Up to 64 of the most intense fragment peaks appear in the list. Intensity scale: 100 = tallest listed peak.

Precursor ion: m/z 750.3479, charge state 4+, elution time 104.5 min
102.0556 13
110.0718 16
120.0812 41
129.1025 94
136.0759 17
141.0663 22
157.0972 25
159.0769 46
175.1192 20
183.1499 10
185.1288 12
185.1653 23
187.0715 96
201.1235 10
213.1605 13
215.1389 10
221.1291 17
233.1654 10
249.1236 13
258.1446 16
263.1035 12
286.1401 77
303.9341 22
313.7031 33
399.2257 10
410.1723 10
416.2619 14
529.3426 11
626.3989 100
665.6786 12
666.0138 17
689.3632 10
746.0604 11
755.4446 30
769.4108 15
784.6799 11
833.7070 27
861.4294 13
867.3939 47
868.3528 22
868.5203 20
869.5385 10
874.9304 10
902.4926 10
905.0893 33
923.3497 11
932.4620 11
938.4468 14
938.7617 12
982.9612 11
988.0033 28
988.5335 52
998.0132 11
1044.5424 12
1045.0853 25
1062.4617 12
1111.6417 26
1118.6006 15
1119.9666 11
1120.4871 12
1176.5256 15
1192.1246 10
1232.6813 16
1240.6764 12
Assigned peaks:
175.12	y1 +R
416.26	y3 +LQ
529.34	y4 +L
626.40	y5 +P
313.70	y5 2+
755.44	y6 +E
868.52	y7 +L
1111.64	y9 +GW
1240.68	y10 +E
689.36	y11 2+ +H
1062.46	y16 2+
1119.97	y17 2+ +D
1176.53	y18 2+ +L
784.68	y18 3+
833.71	y19 3+ +F
867.39	y20 3+ +T
905.09	y21 3+ +L
187.07	b2 +GE
286.14	b3 +V
399.23	b4 +L
159.08	a2
258.14	a3
185.17	int. VL-CO
213.16	int. VL
215.14	int. LT
221.13	int. TF-CO
249.12	int. TF
102.06	imm. E
110.07	imm. H
120.08	imm. F
Proposed peptide: GEVLTFLDC(cam)HC(cam)EC(cam)HEGWLEPLLQR, near certain
Mass error: +1.8 ppm; Share of listed intensity explained: 58%; Cleavages seen: 16 of 23; Taxon: Mus musculus; Precursor neutral mass: 2997.362 Da; Order not shown by the fragments: G1-E2, C9-C13, G16-W17, L22-Q23

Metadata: Sample from Mus musculus. Sample details: genotype: wild type; health: healthy. Digestion: trypsin. Instrument used: Q Exactive HF-X. Fragmentation used: HCD.